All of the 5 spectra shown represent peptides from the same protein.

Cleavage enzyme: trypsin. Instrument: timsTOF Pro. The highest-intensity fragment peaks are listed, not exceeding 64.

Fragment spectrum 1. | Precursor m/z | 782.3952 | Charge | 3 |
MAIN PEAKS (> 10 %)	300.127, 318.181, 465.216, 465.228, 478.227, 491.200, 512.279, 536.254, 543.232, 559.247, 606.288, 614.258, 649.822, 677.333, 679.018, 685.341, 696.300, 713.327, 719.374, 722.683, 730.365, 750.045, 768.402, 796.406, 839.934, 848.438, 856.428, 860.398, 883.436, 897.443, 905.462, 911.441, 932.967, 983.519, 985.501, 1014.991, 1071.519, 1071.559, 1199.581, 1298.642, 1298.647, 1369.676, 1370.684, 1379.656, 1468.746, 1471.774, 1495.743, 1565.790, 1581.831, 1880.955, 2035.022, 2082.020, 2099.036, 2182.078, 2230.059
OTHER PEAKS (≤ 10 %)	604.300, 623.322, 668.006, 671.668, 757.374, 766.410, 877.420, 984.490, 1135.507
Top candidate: VFAM(+15.99)ANNLVAVQSQHIC(+57.02)EAVK - confident, 99%
Explained peaks: 606.288 (y5), 719.374 (y6), 856.428 (y7), 984.490 (y8), 1071.519 (y9), 1199.581 (y10), 1298.647 (y11), 649.822 (y11(2+)), 1369.676 (y12), 685.341 (y12(2+)), 1468.746 (y13), 1581.831 (y14), 848.438 (y15(2+)), 905.462 (y16(2+)), 1880.955 (y17), 2099.036 (y19), 318.181 (b3), 465.216 (b4), 536.254 (b5), 877.420 (b8), 1014.991 (b18(2+)), 839.934 (y15-17(2+)), 2035.022 (y19-64), 860.398 (b8-17), 983.519 (b10-64), 2082.020 (b19-18), 300.127 (internal ANN)

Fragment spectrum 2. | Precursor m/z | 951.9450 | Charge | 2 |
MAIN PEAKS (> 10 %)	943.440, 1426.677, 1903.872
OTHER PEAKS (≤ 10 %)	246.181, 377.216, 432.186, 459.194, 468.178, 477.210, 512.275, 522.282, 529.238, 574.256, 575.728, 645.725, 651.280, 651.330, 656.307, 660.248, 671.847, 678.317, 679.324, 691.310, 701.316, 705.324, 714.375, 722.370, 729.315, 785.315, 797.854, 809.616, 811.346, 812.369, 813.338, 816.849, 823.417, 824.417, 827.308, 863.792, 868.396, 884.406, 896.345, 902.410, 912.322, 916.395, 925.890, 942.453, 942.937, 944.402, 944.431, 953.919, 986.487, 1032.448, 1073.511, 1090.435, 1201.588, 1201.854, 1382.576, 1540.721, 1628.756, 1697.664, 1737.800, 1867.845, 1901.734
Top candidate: FQSNPQQSYTAEFEVK - confident, 99%
Explained peaks: 246.181 (y2), 522.282 (y4), 651.330 (y5), 722.370 (y6), 823.417 (y7), 986.487 (y8), 1073.511 (y9), 1201.588 (y10), 1426.677 (y12), 1540.721 (y13), 477.210 (b4), 574.256 (b5), 656.307 (y11-18(2+)), 705.324 (y12-17(2+)), 1737.800 (y15-18), 459.194 (b4-18), 812.369 (b7-18), 813.338 (b7-17), 942.937 (p-18(2+)), 943.440 (p-17(2+))

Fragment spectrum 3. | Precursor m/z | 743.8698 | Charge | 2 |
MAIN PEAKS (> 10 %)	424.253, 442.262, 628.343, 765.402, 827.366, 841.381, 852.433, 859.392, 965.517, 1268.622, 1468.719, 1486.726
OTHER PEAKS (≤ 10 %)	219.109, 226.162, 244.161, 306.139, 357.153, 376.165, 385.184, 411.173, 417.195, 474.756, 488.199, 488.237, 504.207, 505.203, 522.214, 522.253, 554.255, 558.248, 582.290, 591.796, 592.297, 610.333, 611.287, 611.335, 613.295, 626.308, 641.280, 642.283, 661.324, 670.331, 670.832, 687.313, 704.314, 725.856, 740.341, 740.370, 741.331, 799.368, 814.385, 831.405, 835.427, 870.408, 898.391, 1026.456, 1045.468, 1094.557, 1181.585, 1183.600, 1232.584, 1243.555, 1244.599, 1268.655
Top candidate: FASSELSHWPTPK - confident, 99%
Explained peaks: 244.161 (y2), 442.262 (y4), 628.343 (y5), 765.402 (y6), 852.433 (y7), 965.517 (y8), 1094.557 (y9), 1181.585 (y10), 1268.622 (y11), 670.331 (y12(2+)), 219.109 (b2), 306.139 (b3), 522.214 (b5), 859.392 (b8), 1045.468 (b9), 1243.555 (b11), 424.253 (y4-18), 610.333 (y5-18), 474.756 (y8-17(2+)), 582.290 (y10-18(2+)), 626.308 (y11-17(2+)), 661.324 (y12-18(2+)), 504.207 (b5-18), 704.314 (b7-18), 841.381 (b8-18), 1486.726 (p), 385.184 (internal WPT), 411.173 (internal SHW), 417.195 (internal SSEL), 670.832 (y12(2+) iso1)

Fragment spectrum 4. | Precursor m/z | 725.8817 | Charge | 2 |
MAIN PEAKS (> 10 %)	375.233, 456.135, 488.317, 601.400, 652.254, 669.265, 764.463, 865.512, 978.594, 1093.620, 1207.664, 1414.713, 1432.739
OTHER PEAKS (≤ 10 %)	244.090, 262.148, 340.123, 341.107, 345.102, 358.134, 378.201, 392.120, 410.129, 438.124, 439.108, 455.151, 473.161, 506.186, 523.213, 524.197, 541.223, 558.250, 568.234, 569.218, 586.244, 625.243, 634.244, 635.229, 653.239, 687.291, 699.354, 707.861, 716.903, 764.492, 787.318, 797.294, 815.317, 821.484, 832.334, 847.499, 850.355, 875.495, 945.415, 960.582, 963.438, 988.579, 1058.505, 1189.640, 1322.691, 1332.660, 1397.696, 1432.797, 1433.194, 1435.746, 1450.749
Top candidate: QDNDITYLILSR - confident, 99%
Explained peaks: 262.148 (y2), 375.233 (y3), 488.317 (y4), 601.400 (y5), 764.463 (y6), 865.512 (y7), 978.594 (y8), 1093.620 (y9), 1207.664 (y10), 1322.691 (y11), 244.090 (b2), 358.134 (b3), 473.161 (b4), 586.244 (b5), 687.291 (b6), 850.355 (b7), 963.438 (b8), 847.499 (y7-18), 960.582 (y8-18), 340.123 (b3-18), 341.107 (b3-17), 455.151 (b4-18), 456.135 (b4-17), 568.234 (b5-18), 569.218 (b5-17), 1058.505 (b9-18), 558.250 (a5), 1450.749 (p), 345.102 (internal DND), 378.201 (internal ITY)

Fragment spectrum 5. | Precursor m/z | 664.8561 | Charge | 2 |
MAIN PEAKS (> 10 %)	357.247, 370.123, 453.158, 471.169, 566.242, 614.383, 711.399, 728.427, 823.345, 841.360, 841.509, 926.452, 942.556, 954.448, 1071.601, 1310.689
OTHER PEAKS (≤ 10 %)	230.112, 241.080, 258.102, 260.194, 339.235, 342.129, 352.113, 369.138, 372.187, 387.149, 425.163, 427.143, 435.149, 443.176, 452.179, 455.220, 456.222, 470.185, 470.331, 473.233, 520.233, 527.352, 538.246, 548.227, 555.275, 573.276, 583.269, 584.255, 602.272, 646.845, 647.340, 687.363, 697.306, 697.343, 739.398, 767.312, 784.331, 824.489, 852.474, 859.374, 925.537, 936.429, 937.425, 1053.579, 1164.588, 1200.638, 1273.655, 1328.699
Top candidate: QEETLNSGIPIK - confident, 99%
Explained peaks: 260.194 (y2), 357.247 (y3), 470.331 (y4), 527.352 (y5), 614.383 (y6), 728.427 (y7), 841.509 (y8), 942.556 (y9), 1071.601 (y10), 1200.638 (y11), 387.149 (b3), 859.374 (b8), 339.235 (y3-18), 711.399 (y7-17), 824.489 (y8-17), 925.537 (y9-17), 1053.579 (y10-18), 241.080 (b2-17), 369.138 (b3-18), 370.123 (b3-17), 470.185 (b4-18), 471.169 (b4-17), 583.269 (b5-18), 584.255 (b5-17), 697.306 (b6-18), 841.360 (b8-18), 954.448 (b9-18), 1164.588 (b11-18), 230.112 (a2), 1328.699 (p), 372.187 (internal LNSG)

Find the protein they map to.
Complement C3-like (LOC116042833, A0A8C9WYS2, Sander lucioperca).